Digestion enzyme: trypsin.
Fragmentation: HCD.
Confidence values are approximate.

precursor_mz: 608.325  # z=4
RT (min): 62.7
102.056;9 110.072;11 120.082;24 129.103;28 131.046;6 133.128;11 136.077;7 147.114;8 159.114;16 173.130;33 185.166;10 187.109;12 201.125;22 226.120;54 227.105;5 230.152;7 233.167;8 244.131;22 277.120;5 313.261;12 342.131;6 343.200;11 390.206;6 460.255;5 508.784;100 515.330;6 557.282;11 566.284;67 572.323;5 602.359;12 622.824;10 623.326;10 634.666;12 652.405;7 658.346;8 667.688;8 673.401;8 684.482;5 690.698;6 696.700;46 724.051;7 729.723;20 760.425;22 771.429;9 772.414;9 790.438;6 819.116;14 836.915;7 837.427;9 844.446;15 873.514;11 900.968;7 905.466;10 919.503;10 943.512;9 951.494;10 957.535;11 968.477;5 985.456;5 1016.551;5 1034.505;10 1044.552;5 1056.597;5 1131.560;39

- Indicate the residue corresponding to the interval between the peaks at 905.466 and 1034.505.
  The peaks are 129.039 apart, matching glutamate (E) with residue mass 129.043.

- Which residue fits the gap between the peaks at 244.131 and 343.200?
  Difference 99.069, in line with valine (V) (residue mass 99.068).

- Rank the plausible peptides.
  [Carbamyl]-SLVSVTKEGLELPEDEEEKKK (high)

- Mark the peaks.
  imm E (102.06); y1-H2O (129.10); b1 (131.05); y1 (147.11); internal VS-CO (159.11); internal VT-CO (173.13); internal VS (187.11); internal VT (201.13); b2-H2O (226.12); internal PE (227.11); internal TK (230.15); b2 (244.13); internal PED (342.13); b3 (343.20); y9-H2O++ (557.28); y9++ (566.28); y10++ (622.82); y10++ isotope (623.33); y16+++ (634.67); y17+++ (667.69); y18+++ (696.70); y19+++ (729.72); y6 (790.44); y15++ (900.97); y7 (905.47); y16++ (951.49); y8 (1034.51); y18++ (1044.55); y9 (1131.56)

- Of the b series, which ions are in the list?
  b1, b2 and b3.